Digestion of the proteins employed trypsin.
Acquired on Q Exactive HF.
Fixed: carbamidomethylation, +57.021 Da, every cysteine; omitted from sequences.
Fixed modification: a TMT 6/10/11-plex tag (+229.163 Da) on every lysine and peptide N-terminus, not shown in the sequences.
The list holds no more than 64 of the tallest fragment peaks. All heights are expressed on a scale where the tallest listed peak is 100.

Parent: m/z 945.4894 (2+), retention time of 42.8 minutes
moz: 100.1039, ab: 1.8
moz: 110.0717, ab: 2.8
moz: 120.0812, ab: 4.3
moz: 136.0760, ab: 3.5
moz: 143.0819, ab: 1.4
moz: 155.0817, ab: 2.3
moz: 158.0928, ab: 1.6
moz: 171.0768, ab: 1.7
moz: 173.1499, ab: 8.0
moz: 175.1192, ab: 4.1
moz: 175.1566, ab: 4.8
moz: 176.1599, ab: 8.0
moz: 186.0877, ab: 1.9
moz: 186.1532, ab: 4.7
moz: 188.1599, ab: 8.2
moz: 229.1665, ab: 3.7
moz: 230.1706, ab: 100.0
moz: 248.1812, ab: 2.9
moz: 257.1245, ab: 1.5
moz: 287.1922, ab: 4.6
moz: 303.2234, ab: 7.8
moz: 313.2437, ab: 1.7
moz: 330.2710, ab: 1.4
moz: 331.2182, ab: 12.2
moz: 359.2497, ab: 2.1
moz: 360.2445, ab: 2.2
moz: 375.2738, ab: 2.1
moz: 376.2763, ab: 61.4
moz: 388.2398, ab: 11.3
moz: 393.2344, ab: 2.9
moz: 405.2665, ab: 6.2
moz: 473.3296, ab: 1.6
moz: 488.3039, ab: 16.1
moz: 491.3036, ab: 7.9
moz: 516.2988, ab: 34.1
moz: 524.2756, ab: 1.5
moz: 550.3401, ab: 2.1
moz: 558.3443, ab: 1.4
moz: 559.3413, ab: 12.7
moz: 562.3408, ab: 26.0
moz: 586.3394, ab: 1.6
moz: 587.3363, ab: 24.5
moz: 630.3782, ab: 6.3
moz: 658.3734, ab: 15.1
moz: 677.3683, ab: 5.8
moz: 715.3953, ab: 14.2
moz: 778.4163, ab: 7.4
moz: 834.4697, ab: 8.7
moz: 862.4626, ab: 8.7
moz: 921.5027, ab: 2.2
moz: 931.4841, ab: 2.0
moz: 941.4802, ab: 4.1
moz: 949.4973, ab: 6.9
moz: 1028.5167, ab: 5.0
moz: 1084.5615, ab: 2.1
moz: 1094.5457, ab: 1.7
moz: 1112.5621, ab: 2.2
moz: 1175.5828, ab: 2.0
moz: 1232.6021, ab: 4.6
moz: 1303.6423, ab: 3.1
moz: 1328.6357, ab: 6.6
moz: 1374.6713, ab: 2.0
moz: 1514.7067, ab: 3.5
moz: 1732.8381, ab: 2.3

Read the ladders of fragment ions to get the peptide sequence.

Precursor: m/z 945.4894; charge: 2+; neutral mass: 1888.964 Da.

Start at 19.018 (water plus a proton) and follow the y series from the C-terminus:
y1 376.2763: +357.2585 = K(+229.16)
y2 491.3036: +115.0273 = maybe D
y3 562.3408: +71.0372 = A
y4 677.3683: +115.0275 = D
y5 778.4163: +101.0480 = T
y6 941.4802: +163.0639 = Y
y7 1028.5167: +87.0365 = S
y8 1175.5828: +147.0661 = F
y9 1232.6021: +57.0193 = G
y10 1303.6423: +71.0402 = A
y11 1374.6713: +71.0290 = A
MH+ - last y ion: 515.30 = an unread stretch

b series, N-terminal end first, starting from the mass of a proton (1.007):
b1 331.2182: +330.2109 = T with the terminal +229.16
b2 388.2398: +57.0216 = G
b3 516.2988: +128.0590 = Q
b4 587.3363: +71.0375 = A
b5 658.3734: +71.0371 = A
b6 715.3953: +57.0219 = G
b7 862.4626: +147.0673 = F
b8 949.4973: +87.0347 = S
b9 1112.5621: +163.0648 = Y
b11 1328.6357: +216.0736 = possibly D + T, or E + S (order not shown)
b 1514.7067: +186.0710 = possibly W, or A + D, or E + G (order not shown)
The whole peptide (MH+ - H2O) lies 357.25 above the last b ion, matching K(+229.16)

Partial sequence: TGQAAGFSYTDA[gap 115.0273]K.

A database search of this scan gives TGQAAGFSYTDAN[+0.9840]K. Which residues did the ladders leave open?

The gap of 115.0273 is N[+0.9840], calculated 115.027.
The whole peptide comes to 1888.957 Da, against 1888.964 measured.

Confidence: 99%
Fragment annotation:
y1: 376.2763
y2: 491.3036
y3: 562.3408
y4: 677.3683
y5: 778.4163
y6: 941.4802
y7: 1028.5167
y8: 1175.5828
y9: 1232.6021
y10: 1303.6423
y11: 1374.6713
b1: 331.2182
b2: 388.2398
b3: 516.2988
b4: 587.3363
b5: 658.3734
b6: 715.3953
b7: 862.4626
b8: 949.4973
b9: 1112.5621
b11: 1328.6357
b13: 1514.7067
y1-NH3: 359.2497
b8-H2O: 931.4841
b9-H2O: 1094.5457
a1: 303.2234
a2: 360.2445
a3: 488.3039
a4: 559.3413
a5: 630.3782
a7: 834.4697
a8: 921.5027
a9: 1084.5615
int(AA): 143.0819
int(GQ-CO): 158.0928
int(GQ): 186.0877
int(GQA): 257.1245
imm F: 120.0812
imm Y: 136.0760
whole tag: 230.1706